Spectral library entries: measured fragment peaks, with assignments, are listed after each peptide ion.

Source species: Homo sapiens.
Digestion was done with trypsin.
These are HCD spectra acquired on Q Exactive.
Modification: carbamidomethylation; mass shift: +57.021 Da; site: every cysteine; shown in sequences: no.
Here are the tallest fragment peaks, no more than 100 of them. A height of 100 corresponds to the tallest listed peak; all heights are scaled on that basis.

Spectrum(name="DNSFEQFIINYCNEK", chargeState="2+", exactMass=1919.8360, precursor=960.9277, msms=[(101.072, 15, "Imm-Q"), (102.056, 14, "Imm-E"), (104.053, 9), (110.072, 11), (120.081, 59, "Imm-F"), (129.103, 21, "y1-H2O"), (130.087, 10, "y1-NH3"), (133.086, 18), (136.076, 23, "Imm-Y"), (147.113, 25, "y1"), (150.128, 9), (159.092, 9), (168.139, 13), (175.120, 16), (185.093, 10), (197.129, 9), (199.181, 22, "internal-II-CO"), (201.124, 9), (202.083, 10, "a2"), (207.113, 18, "internal-SF-CO"), (211.145, 9), (215.139, 11), (226.119, 9), (227.176, 13, "internal-II"), (228.135, 12, "internal-IN"), (230.078, 65, "b2"), (235.107, 18, "internal-SF"), (240.099, 12, "internal-EQ-H2O"), (244.093, 14, "internal-NE"), (249.124, 13, "internal-FE-CO"), (258.109, 17, "internal-EQ"), (258.147, 10, "y2-H2O"), (259.092, 11), (274.141, 27), (276.131, 10), (277.118, 21, "internal-FE"), (284.198, 9), (289.113, 9, "a3"), (299.099, 86, "b3-H2O"), (301.103, 10), (317.110, 55, "b3"), (343.162, 9), (343.209, 10), (364.151, 13, "internal-SFE"), (373.177, 12, "y3-NH3"), (387.167, 10, "internal-FEQ-H2O"), (388.099, 10), (389.218, 9, "internal-QFI"), (390.199, 35, "y3"), (401.145, 13), (404.124, 9, "internal-CNE"), (405.178, 22, "internal-FEQ"), (418.170, 11), (419.157, 22), (430.146, 17), (438.140, 9), (446.167, 30, "b4-H2O"), (447.160, 10), (501.183, 19), (519.295, 47), (533.205, 14, "y4-NH3"), (543.228, 13), (550.231, 61, "y4"), (572.222, 25), (575.210, 12, "b5-H2O"), (576.196, 11, "b5-NH3"), (593.222, 18, "b5"), (614.262, 11), (632.386, 10), (639.263, 22), (643.258, 26), (685.301, 12), (703.408, 11), (704.250, 9, "b6-NH3"), (713.293, 50, "y5"), (714.288, 16), (721.275, 11, "b6"), (754.286, 13), (756.343, 9), (775.353, 14), (804.466, 9), (810.308, 14, "y6-NH3"), (827.336, 100, "y6"), (851.318, 19, "b7-NH3"), (868.343, 16, "b7"), (869.323, 12), (940.421, 99, "y7"), (944.526, 48), (964.412, 11, "b8-NH3"), (968.382, 13), (981.438, 9, "b8"), (1053.506, 65, "y8"), (1067.446, 10), (1200.576, 51, "y9"), (1264.582, 14), (1311.617, 17, "y10-NH3"), (1328.638, 21, "y10"), (1457.681, 20, "y11"), (1458.674, 20, "y11 isotope"), (1822.798, 13)])
Conf.: high

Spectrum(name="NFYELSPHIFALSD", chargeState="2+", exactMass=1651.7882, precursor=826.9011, msms=[(101.072, 12), (102.056, 10, "Imm-E"), (110.072, 17, "Imm-H"), (120.081, 86, "Imm-F"), (129.103, 19), (130.066, 10), (130.087, 6), (131.071, 8), (133.044, 7), (133.061, 6), (133.086, 36), (134.045, 11, "y1"), (136.076, 65, "Imm-Y"), (147.077, 6), (147.113, 13), (150.128, 11), (157.134, 8), (159.092, 19), (168.139, 10), (169.133, 6), (171.114, 10), (173.129, 8), (175.120, 19), (177.114, 7), (181.098, 14), (183.150, 10), (185.094, 7), (185.129, 13), (187.108, 7), (197.130, 9), (201.088, 9), (201.124, 26), (203.067, 6, "y2-H2O"), (211.145, 7), (213.088, 8), (215.139, 13), (217.099, 20), (221.077, 39, "y2"), (226.119, 12), (227.102, 6), (227.176, 9), (228.135, 6), (229.119, 13), (229.155, 9), (231.097, 8), (233.167, 18), (234.124, 100, "a2"), (235.122, 11), (236.070, 10), (242.151, 9), (243.134, 11), (244.166, 7), (245.095, 7, "b2-NH3"), (251.150, 7), (254.151, 6), (261.161, 22), (262.120, 41, "b2"), (283.144, 9), (293.113, 17), (318.180, 7), (320.125, 18), (325.188, 6), (337.224, 9), (348.202, 6, "internal-PHI"), (354.167, 7), (356.223, 10), (376.188, 25), (395.156, 9), (405.217, 6), (425.182, 35, "b3"), (433.208, 10), (435.240, 6, "internal-LSPH"), (469.302, 10), (495.260, 6), (524.198, 12), (542.205, 8), (554.222, 10, "b4"), (566.313, 10, "internal-PHIFA"), (580.281, 8), (582.397, 6), (644.344, 9), (653.338, 8), (679.400, 9, "internal-PHIFAL"), (764.326, 6), (766.430, 14), (802.416, 9, "y7"), (840.431, 6), (895.470, 6), (899.465, 13, "y8"), (934.435, 6), (982.428, 7), (986.501, 8, "y9"), (988.482, 7), (1058.532, 10), (1099.584, 6, "y10"), (1171.629, 7), (1228.632, 8, "y11"), (1319.629, 9, "b11"), (1391.698, 13, "y12"), (1407.746, 9)])
Conf.: fairly high

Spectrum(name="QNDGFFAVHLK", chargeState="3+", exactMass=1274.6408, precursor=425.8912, msms=[(101.072, 5, "a1"), (102.056, 6), (103.055, 3), (110.072, 25, "Imm-H"), (116.071, 3), (120.081, 100, "Imm-F"), (122.097, 3), (125.071, 5), (125.108, 8), (129.103, 16, "y1-H2O"), (130.051, 3), (130.066, 2), (130.087, 10, "y1-NH3"), (132.103, 3), (133.061, 7), (136.076, 26), (141.103, 3), (143.118, 7), (146.097, 3), (147.113, 15, "y1"), (148.061, 5), (150.128, 3), (156.077, 3), (157.134, 7), (158.093, 2), (159.092, 4), (166.063, 3), (169.134, 3), (171.077, 4), (171.113, 3), (173.129, 3), (175.120, 12), (177.103, 4), (181.061, 4), (183.114, 4), (183.150, 4), (185.129, 3), (187.109, 3), (187.144, 3), (191.118, 4), (193.097, 2), (197.129, 4), (198.088, 2), (199.181, 11), (200.140, 4), (201.124, 6), (204.135, 2), (205.098, 2), (207.113, 5), (211.145, 2), (213.087, 4), (215.140, 5), (217.134, 15), (219.114, 3), (223.157, 4), (226.083, 5, "b2-NH3"), (227.176, 5), (229.118, 2), (230.114, 10), (233.129, 4), (233.165, 3), (235.109, 3), (237.136, 5), (244.166, 3), (245.132, 3), (251.104, 4), (251.151, 10), (260.198, 8, "y2"), (261.123, 3), (265.120, 2), (284.185, 3, "y5++"), (288.204, 2), (293.114, 6), (294.182, 5), (308.172, 9, "internal-AVH"), (313.188, 3), (332.162, 5), (335.100, 3), (350.221, 3, "internal-VHL"), (353.724, 3), (357.719, 3, "y6++"), (364.236, 3), (381.105, 2), (397.147, 6, "b4-H2O"), (397.258, 9, "y3"), (398.133, 4, "b4-NH3"), (421.256, 4, "internal-AVHL"), (472.326, 6), (482.169, 4), (496.328, 6, "y4"), (516.222, 3), (517.213, 2), (544.218, 5, "b5-H2O"), (554.296, 3), (567.364, 13, "y5"), (591.357, 3), (625.334, 5), (706.439, 9), (714.431, 6, "y6"), (1053.627, 4)])
Conf.: high

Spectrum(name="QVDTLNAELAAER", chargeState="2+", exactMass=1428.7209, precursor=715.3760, msms=[(101.072, 7, "a1"), (102.056, 2, "Imm-E"), (110.072, 5), (120.081, 4), (129.066, 1), (129.103, 7), (130.087, 2), (133.043, 2), (134.097, 3), (136.076, 8), (143.119, 2), (147.077, 2), (147.113, 4), (150.128, 3), (155.118, 3), (159.093, 2), (165.139, 2), (168.139, 22), (169.134, 1), (171.077, 2), (171.113, 2), (175.120, 11, "y1"), (178.054, 2), (182.129, 10), (183.114, 14), (183.148, 2), (185.093, 2), (186.088, 2, "internal-NA"), (187.145, 3, "internal-TL-CO"), (189.088, 5, "internal-DT-CO"), (197.129, 4, "internal-TL-H2O"), (199.072, 2, "internal-DT-H2O"), (200.140, 25, "a2"), (201.124, 2), (210.124, 6, "b2-H2O"), (211.109, 6, "b2-NH3"), (211.143, 1), (215.140, 4, "internal-TL"), (216.098, 2), (217.082, 3, "internal-DT"), (228.135, 9, "b2"), (233.131, 2), (242.151, 3), (243.134, 2, "internal-EL"), (244.166, 6), (255.146, 3), (261.123, 2), (272.173, 4), (284.162, 1), (304.161, 2, "y2"), (312.158, 2, "internal-DTL-H2O"), (325.152, 6, "b3-H2O"), (325.189, 2), (326.137, 4, "b3-NH3"), (326.173, 4), (329.156, 2), (330.165, 2, "internal-DTL"), (342.131, 1), (343.164, 3, "b3"), (375.200, 5, "y3"), (399.187, 2), (408.188, 2), (409.172, 10), (426.198, 4, "b4-H2O"), (427.180, 12, "b4-NH3"), (444.210, 3, "b4"), (446.237, 8, "y4"), (455.215, 14), (494.264, 3), (522.254, 3), (539.282, 2, "b5-H2O"), (540.274, 2), (559.322, 8, "y5"), (568.289, 2), (641.387, 2), (653.326, 2, "b6-H2O"), (654.323, 3), (684.412, 3), (685.409, 100), (688.365, 9, "y6"), (697.359, 4), (706.364, 23, "precursor-H2O++"), (725.342, 3, "b7-NH3"), (759.401, 13, "y7"), (801.386, 3), (802.388, 5), (856.419, 4, "y8-NH3"), (873.445, 27, "y8"), (884.414, 2), (901.470, 2), (902.466, 2), (956.959, 3), (986.529, 9, "y9"), (988.957, 3), (1000.529, 2), (1001.526, 2), (1087.577, 7, "y10"), (1185.581, 2, "y11-NH3"), (1202.606, 22, "y11"), (1301.673, 2, "y12")])
Conf.: high